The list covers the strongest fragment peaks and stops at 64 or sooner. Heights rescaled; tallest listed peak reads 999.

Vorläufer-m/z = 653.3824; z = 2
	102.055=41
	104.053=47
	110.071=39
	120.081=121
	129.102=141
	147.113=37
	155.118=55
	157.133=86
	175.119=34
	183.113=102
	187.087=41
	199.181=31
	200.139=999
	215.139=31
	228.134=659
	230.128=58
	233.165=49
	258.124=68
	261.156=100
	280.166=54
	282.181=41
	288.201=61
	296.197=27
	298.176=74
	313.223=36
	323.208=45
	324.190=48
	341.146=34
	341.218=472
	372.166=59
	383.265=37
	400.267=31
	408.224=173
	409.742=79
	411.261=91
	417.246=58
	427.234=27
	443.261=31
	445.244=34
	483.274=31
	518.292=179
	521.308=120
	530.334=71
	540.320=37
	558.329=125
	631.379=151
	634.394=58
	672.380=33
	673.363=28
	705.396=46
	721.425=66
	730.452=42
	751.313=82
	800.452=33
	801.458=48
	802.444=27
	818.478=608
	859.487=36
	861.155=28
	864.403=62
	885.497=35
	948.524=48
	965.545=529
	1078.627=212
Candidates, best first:
- NLIFPSLLFNK (0.99)
Elemental formula: C64H100N14O15
Matched intensity: 71%
Bond coverage: 9 of 10
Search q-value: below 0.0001
Residues whose order the peaks leave open: N1-L2
Assignments: 120.08 is immonium F, 129.10 is y1-H2O, 147.11 is y1, 200.14 is a2, 228.13 is b2, 261.16 is y2, 280.17 is PSL-H2O internal, 298.18 is PSL internal, 313.22 is a3, 323.21 is b3-H2O, 324.19 is b3-NH3, 341.22 is b3, 408.22 is y3, 409.74 is y7++, 411.26 is PSLL internal, 445.24 is IFPS internal, 483.27 is y8++, 521.31 is y4, 558.33 is PSLLF internal, 634.39 is y5, 721.43 is y6, 818.48 is y7, 948.52 is y8-NH3, 965.55 is y8, 1078.63 is y9

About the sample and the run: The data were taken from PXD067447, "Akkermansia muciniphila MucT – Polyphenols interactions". Species sampled: Akkermansia muciniphila ATCC BAA-835. Sample conditions: strain: MucT (ATCC BAA-835); material: cells; medium: basal medium; treatment: vehicle control; time: 21 h. The digest was prepared with trypsin. Which instrument and fragmentation? Orbitrap Exploris 480 and HCD.